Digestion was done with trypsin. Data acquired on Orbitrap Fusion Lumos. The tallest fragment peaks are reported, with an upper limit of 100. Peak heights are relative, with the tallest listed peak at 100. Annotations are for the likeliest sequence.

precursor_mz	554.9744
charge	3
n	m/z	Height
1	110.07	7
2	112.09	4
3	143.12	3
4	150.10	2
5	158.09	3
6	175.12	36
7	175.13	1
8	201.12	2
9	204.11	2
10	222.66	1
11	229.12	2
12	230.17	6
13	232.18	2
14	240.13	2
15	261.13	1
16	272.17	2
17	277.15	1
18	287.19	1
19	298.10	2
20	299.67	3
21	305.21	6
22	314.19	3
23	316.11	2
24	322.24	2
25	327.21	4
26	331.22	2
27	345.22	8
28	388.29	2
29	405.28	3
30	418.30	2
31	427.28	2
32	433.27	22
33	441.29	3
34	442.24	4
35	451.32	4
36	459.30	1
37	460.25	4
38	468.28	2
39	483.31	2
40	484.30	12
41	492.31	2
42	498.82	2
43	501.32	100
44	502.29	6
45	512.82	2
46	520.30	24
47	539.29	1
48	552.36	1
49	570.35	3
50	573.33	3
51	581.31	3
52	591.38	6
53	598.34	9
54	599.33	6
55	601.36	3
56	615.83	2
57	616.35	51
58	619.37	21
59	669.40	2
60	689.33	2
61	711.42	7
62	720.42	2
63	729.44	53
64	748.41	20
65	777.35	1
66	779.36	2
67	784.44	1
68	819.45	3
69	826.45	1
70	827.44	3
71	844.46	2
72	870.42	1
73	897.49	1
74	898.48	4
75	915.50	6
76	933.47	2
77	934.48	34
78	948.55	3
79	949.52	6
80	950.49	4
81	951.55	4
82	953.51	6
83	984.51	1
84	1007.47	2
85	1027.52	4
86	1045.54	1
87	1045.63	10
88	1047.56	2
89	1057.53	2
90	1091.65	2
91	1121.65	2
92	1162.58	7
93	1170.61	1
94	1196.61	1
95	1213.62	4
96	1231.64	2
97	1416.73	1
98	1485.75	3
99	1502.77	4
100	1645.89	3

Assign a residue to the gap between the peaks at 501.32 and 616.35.
Observed 115.03, residue mass 115.03, matched to asparagine (N) with deamidation.

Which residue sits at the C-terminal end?
Arginine, written R.

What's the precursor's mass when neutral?
The m/z less the proton mass (1.00728), all multiplied by 3, is 1661.901 Da.

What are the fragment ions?
175.12 (y1), 331.22 (y2), 222.66 (y3^2), 501.32 (y4), 616.35 (y5), 729.44 (y6), 844.46 (y7), 915.50 (y8), 615.83 (y11^2), 433.27 (b1), 520.30 (b2), 619.37 (b3), 748.41 (b4), 819.45 (b5), 934.48 (b6), 1047.56 (b7), 1162.58 (b8), 158.09 (y1-17), 314.19 (y2-17), 427.28 (y3-17), 483.31 (y4-18), 484.30 (y4-17), 599.33 (y5-17), 826.45 (y7-18), 827.44 (y7-17), 897.49 (y8-18), 898.48 (y8-17), 1027.52 (y9-17), 1213.62 (y11-17), 502.29 (b2-18), 601.36 (b3-18), 405.28 (a1), 492.31 (a2), 591.38 (a3), 720.42 (a4), 201.12 (internal VE-28), 229.12 (internal VE), 298.10 (internal EAD-18), 316.11 (internal EAD), 327.21 (internal GLR), 442.24 (internal N[+0.9840]GLR), 112.09 (R-17 immonium), 305.21 (whole tag)

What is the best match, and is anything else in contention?
[+304.2071]-QSVEADIN[+0.9840]GLRR, very strong, 99%

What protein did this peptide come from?
Keratin, type I cytoskeletal 10 (Krt10, P02535), residues 244 to 255; number of other genes with the same peptide: 2.

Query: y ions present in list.
y1, y2, y3, y4, y5, y6, y7, y8 and y11.

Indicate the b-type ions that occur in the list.
b1, b2, b3, b4, b5, b6, b7 and b8.